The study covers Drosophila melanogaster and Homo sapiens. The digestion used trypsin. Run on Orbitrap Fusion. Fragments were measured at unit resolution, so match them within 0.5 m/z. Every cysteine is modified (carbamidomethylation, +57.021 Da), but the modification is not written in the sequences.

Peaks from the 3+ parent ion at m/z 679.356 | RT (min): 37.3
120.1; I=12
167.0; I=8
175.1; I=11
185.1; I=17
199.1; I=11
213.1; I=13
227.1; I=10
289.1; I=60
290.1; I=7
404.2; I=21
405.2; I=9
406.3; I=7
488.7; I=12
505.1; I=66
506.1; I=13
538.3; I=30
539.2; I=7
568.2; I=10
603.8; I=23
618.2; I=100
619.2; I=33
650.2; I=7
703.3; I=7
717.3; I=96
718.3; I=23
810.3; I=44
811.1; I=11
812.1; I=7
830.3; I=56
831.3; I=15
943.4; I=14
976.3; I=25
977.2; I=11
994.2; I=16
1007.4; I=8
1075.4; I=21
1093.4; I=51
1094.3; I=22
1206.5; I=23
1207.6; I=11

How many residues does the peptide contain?
It contains 18 residues.

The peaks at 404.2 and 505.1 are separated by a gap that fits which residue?
The separation is 100.9, consistent with threonine (T) at residue mass 101.0.

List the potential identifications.
CPFYLEPSVIIVITDGGR [99%]

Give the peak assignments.
y6 at 618.2; y7 at 717.3; y5 at 505.1; y3 at 289.1; y8 at 830.3; b9 at 1093.4; b6 at 810.3; y6 isotope at 619.2; b9-H2O++ at 538.3; b8-H2O at 976.3; y7 isotope at 718.3; b10 at 1206.5; b10++ at 603.8; b9 isotope at 1094.3; y4 at 404.2; b9-H2O at 1075.4; b8 at 994.2; y8 isotope at 831.3; y9 at 943.4; y5 isotope at 506.1; immonium F at 120.1; b6 isotope at 811.1; b8-H2O isotope at 977.2; b10 isotope at 1207.6; y1 at 175.1; b4 at 568.2

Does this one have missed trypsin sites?
None were missed.

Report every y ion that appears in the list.
y1, y3, y4, y5, y6, y7, y8 and y9.